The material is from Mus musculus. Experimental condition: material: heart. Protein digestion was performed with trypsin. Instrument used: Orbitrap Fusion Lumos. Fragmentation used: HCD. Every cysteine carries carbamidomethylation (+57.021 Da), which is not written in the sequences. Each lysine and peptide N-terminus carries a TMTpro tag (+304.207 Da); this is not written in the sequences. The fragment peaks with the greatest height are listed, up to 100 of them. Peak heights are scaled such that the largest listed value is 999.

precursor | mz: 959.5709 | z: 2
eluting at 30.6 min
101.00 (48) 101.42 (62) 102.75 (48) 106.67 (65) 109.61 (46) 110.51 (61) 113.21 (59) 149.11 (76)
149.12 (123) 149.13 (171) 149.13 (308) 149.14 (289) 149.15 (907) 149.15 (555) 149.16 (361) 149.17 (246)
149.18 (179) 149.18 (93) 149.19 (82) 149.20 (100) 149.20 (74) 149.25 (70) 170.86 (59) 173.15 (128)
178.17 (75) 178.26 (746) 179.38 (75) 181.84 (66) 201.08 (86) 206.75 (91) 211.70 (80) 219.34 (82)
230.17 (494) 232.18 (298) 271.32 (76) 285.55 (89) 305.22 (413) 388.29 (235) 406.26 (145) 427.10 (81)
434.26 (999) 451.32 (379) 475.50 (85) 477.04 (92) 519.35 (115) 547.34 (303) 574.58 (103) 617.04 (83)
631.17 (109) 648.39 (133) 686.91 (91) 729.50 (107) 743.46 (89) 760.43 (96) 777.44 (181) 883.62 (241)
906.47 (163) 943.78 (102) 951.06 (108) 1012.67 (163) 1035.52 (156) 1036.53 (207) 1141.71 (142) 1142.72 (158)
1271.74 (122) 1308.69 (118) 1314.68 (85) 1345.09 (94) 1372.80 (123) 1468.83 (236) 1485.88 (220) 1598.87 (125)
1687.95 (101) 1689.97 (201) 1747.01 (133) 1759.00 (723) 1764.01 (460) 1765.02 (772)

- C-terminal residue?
  That is lysine (K).

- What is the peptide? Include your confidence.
  ELTEEEKK (99%)

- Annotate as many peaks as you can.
  y1 at 451.32, y2 at 883.62, y3 at 1012.67, y4 at 1141.71, b1 at 434.26, b2 at 547.34, b3 at 648.39, b4 at 777.44, b5 at 906.47, b6 at 1035.52, a1 at 406.26, a2 at 519.35, p-NH3++ at 951.06, intact tag at 305.22

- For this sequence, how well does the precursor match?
  The calculated value is m/z 959.5693, and the resulting error is +1.7 ppm.